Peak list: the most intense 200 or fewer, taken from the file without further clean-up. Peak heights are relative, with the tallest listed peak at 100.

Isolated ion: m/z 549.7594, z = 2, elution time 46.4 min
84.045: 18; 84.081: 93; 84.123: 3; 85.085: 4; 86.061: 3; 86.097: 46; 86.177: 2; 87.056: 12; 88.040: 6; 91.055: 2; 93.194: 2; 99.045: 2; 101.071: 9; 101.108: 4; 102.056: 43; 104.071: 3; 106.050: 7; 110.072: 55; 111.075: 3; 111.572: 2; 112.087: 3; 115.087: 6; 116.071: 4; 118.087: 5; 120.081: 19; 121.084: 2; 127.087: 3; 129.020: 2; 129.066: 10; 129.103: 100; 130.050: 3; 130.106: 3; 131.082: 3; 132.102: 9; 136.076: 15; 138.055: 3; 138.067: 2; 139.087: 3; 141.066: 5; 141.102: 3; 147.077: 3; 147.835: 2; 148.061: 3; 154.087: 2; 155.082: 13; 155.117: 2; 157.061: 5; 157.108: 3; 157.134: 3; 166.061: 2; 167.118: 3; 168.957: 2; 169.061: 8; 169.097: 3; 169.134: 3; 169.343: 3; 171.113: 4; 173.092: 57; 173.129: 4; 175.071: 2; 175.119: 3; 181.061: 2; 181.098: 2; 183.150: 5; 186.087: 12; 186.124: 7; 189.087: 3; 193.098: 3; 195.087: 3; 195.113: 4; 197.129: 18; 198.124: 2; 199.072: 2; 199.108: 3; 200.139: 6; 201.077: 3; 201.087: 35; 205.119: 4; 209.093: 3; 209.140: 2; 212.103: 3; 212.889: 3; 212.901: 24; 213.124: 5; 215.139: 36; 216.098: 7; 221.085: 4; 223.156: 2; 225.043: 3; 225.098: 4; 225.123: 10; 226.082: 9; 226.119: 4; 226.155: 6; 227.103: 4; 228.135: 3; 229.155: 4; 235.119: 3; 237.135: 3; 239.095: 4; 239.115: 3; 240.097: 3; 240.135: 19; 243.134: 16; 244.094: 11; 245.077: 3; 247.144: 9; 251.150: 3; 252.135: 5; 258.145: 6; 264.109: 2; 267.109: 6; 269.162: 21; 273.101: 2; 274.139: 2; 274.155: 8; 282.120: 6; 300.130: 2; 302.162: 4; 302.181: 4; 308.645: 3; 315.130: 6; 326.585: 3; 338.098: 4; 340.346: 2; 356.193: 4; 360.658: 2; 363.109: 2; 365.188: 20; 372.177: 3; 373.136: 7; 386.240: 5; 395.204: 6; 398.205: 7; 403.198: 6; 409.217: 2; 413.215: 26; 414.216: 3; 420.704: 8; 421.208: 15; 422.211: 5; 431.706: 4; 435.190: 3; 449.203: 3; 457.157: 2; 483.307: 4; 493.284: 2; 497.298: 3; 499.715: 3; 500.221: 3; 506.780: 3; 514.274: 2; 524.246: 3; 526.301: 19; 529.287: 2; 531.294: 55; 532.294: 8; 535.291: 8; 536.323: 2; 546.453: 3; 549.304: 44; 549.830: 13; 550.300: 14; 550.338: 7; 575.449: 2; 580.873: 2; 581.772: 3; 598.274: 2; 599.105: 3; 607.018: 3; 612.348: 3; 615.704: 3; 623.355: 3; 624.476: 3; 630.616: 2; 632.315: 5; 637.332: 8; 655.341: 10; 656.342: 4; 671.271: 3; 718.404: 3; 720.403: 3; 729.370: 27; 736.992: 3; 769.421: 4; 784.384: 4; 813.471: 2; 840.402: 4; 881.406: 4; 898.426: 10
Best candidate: AENEEIGSHI, 99%
Chemical formula: C45H71N13O19; Monoisotopic mass: 1097.4989 Da; Error: +4.8 ppm; Explained intensity: 30%; Cleavages seen: 8 of 9; Protein match: Talin-1 (TLN1, Q9Y490); Protein positions: 1907-1916; Taxon: Homo sapiens; Precursor neutral mass: 1097.504 Da; Order taken from the database: A1-E2
Ion assignments: immonium E-H2O (84.045), immonium L/I (86.097), immonium N (87.056), immonium E (102.056), immonium H (110.072), immonium H iso1 (111.075), y1 (132.102), a2 (173.092), b2 (201.087), int. IGS-H2O (240.135), y2-H2O (251.150), int. IGS (258.145), int. GSH-H2O (264.109), y2 (269.162), int. GSH (282.120), b3 (315.130), y3 (356.193), int. EEI (372.177), int. ENE (373.136), y4-H2O (395.204), y4 (413.215), y4 iso1 (414.216), y5 (526.301), y6-H2O (637.332), y6 (655.341), y6 iso1 (656.342), y7 (784.384), y8-NH3 (881.406), y8 (898.426)

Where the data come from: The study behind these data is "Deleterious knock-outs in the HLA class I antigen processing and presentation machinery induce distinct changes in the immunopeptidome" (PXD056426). Sample source (organism): Homo sapiens. The sample: strain: HAP1; material: cultured cells; extract: HLA class I immunopeptides (W6/32 immunoprecipitation). No protease was used to prepare these peptides. Fragment spectra were generated by HCD and measured on Q Exactive HF.